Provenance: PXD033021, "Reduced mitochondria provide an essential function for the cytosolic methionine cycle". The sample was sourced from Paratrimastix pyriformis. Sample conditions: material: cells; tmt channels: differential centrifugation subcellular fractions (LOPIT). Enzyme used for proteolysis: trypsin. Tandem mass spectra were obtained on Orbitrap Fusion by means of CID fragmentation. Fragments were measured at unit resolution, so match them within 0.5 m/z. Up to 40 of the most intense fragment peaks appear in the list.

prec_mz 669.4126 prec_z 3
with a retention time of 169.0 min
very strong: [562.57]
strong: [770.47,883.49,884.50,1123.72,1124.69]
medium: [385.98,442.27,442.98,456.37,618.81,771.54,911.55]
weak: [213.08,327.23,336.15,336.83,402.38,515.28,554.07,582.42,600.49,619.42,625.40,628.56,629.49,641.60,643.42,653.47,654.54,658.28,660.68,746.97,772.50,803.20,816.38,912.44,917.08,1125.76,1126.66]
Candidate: (+229.16)-LVASAVLPDPSVLLNLR, 99%
Modifications: a TMT 6/10/11-plex tag on the N-terminus; Chemical formula: C89[13C]4H161N22[15N]O25; Error: +1.1 ppm; Share of listed intensity explained: 72%; Bonds covered: 7 of 16; Measured neutral mass: 2005.216 Da; Residues whose order the peaks leave open: L1-V2, A3-S4, A5-V6, P8-D9, P10-V12, L14-R17
Fragment matches: 385.98 b6^2, 442.27 b2, 456.37 y8^2, 515.28 y4, 562.57 y10^2, 582.42 b4-H2O, 600.49 b4, 618.81 y11^2, 628.56 y5, 653.47 b5-H2O, 770.47 b6, 771.54 b6 13C, 883.49 b7, 911.55 y8, 1123.72 y10